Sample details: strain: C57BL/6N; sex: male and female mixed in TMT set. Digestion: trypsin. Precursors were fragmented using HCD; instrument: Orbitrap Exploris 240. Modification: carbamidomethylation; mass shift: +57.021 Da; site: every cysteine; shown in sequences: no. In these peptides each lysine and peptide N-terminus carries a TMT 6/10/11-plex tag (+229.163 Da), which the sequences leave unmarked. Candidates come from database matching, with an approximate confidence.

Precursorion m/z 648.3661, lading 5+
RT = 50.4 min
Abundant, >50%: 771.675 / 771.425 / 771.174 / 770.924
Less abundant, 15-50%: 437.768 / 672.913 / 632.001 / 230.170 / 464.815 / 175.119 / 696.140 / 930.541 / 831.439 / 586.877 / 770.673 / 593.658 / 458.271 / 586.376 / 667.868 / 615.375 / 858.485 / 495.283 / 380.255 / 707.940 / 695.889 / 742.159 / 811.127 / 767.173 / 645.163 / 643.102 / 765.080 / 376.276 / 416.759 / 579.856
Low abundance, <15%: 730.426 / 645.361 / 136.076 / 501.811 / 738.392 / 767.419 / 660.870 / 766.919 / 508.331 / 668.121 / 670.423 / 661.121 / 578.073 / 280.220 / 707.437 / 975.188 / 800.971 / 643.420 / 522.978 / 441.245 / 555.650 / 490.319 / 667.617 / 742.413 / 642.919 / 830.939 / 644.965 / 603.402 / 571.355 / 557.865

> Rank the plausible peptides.
KMNLGVGAYRDDN(deam)GKPYVLPSVR
How sure: highly likely
Alternatives: none

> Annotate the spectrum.
136.08 Y immonium; 175.12 y1; 230.17 tag ion; 416.76 b3(2+); 441.25 y4-NH3; 458.27 y4; 501.81 b5(2+); 571.36 y5; 579.86 b7(2+); 593.66 b12(3+); 615.38 b8(2+); 632.00 b13(3+); 644.97 precursor-NH3(5+); 645.16 precursor-NH3(5+) iso1; 645.36 precursor-NH3(5+) iso2; 670.42 y6; 672.91 y10(2+); 730.43 y11(2+); 765.08 y19(3+); 930.54 y8